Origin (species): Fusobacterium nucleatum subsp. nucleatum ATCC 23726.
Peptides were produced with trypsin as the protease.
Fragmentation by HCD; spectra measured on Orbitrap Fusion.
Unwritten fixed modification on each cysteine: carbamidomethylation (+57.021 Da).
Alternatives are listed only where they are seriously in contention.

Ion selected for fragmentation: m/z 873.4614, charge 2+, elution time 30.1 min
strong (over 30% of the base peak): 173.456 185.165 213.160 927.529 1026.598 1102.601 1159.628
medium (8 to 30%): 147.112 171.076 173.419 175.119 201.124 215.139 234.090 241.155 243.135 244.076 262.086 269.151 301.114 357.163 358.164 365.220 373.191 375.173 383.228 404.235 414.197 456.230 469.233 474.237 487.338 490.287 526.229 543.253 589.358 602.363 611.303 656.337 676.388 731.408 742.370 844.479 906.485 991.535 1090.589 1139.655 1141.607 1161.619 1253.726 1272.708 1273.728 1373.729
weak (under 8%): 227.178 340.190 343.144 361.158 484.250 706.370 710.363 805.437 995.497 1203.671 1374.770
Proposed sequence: LEDANLVM(+15.99)IEDLAKR (99%)
Mods: oxidation on M8
Calculated mass: 1744.9029 Da
Error: +3.0 ppm
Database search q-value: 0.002
Precursor neutral mass: 1744.908 Da
Matched peaks:
y1	175.119
a2	215.139
b2	243.135
b3	358.164
y4	487.338
y5	602.363
b6	656.337
y6	731.408
y7	844.479
y8-CH4SO	927.529
y8	991.535
y9-CH4SO	1026.598
y9	1090.589
y10	1203.671
y11-CH4SO	1253.726